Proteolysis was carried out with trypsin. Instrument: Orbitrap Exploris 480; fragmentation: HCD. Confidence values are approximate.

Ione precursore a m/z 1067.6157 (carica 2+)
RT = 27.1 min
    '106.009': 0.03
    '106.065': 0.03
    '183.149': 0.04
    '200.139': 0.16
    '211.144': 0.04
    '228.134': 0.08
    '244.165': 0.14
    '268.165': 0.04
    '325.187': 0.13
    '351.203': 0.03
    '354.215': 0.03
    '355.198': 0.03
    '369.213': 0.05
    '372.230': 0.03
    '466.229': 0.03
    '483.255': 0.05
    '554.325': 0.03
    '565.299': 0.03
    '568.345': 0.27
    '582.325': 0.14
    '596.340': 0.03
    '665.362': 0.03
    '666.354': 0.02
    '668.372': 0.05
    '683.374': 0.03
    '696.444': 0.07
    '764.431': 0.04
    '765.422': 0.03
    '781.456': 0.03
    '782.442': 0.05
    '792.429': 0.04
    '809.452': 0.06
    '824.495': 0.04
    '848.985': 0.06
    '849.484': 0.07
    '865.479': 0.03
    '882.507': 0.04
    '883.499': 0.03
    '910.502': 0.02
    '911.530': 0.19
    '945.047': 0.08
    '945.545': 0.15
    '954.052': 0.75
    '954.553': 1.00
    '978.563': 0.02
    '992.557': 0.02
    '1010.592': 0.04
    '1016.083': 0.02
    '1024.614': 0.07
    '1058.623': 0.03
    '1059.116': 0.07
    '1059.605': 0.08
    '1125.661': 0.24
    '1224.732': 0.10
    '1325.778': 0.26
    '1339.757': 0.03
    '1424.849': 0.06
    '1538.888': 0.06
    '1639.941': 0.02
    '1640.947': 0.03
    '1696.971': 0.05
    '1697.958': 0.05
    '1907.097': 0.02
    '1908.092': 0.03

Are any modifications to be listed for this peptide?
No modification to report.

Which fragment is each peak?
244.165 y2 +PK | 568.345 y5 +PVQ | 696.444 y6 +K | 824.495 y7 +Q | 911.530 y8 +S | 1024.614 y9 +I | 1125.661 y10 +T | 1224.732 y11 +V | 1325.778 y12 +T | 1424.849 y13 +V | 1538.888 y14 +N | 1639.941 y15 +T | 1696.971 y16 +G | 848.985 y16^2+ | 1907.097 y18 +PL | 954.052 y18^2+ | 1010.592 y19^2+ +L | 228.134 b2 +NL | 325.187 b3 +P | 596.340 b6 +LGT | 809.452 b8 +NV | 910.502 b9 +T | 354.215 y3-H2O | 355.198 y3-NH3 | 554.325 y10-H2O^2+ | 945.047 y18-H2O^2+ | 945.545 y18-NH3^2+ | 792.429 b8-NH3 | 200.139 a2 | 781.456 a8 | 882.507 a9 | 183.149 int(LP-CO) | 211.144 int(LP) | 268.165 int(PLG) | 369.213 int(PLGT) | 483.255 int(PLGTN) | 582.325 int(PLGTNV) | 849.484 y16^2+ isotope | 954.553 y18^2+ isotope | 1640.947 y15 isotope | 1908.092 y18 isotope

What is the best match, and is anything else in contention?
NLPLGTNVTVTISQKPVQPK
P(correct): 99%

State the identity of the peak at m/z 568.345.
Peak m/z 568.345 -> y5: the last 5 residues (PVQPK), charge 1+.

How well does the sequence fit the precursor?
m/z calculated: 1067.6152. Resulting error: +0.5 ppm.

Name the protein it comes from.
Lipoprotein (Amuc_0524, B2UNZ2), residues 241 to 260.

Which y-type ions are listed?
y2, y5, y6, y7, y8, y9, y10, y11, y12, y13, y14, y15, y16, y18 and y19.